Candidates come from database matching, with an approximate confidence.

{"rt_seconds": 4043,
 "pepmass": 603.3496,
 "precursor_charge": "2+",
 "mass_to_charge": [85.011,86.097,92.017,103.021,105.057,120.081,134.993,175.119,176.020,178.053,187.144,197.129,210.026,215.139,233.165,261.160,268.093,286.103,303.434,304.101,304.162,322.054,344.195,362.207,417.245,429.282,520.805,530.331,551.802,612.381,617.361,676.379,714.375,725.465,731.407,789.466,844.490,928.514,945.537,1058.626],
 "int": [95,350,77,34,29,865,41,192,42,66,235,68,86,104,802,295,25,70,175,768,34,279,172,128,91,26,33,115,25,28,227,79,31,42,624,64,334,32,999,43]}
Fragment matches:
86.097: immonium L/I
120.081: immonium F
175.119: y1
187.144: int(LT-28)
197.129: int(LT-18)
215.139: int(LT)
233.165: a2
261.160: b2
304.162: y2
344.195: b3-18
362.207: b3
417.245: y3
520.805: y9-18^2+
530.331: y4
617.361: y5
714.375: y6-17
731.407: y6
844.490: y7
928.514: y8-17
945.537: y8
1058.626: y9
Suggested sequence: FLTLNSLLER
Posterior probability: 99%
Modifications: none | Calculated monoisotopic mass: 1204.6816 Da | Precursor mass error: +2.5 ppm | Matched intensity: 74% | Bond coverage: 9 of 9 | Source protein: Exosome complex component RRP45 (Dvir\GJ11305, B4LC44) | Organism: Drosophila virilis

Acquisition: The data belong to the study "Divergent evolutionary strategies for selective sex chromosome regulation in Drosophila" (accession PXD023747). Species: Drosophila virilis. Sample details: treatment: FLAG-only control pull-down; extract: anti-FLAG affinity purification, on-bead tryptic digest. The peptides come from proteins digested with trypsin. For these measurements the instrument was Q Exactive HF and fragmentation was done by HCD.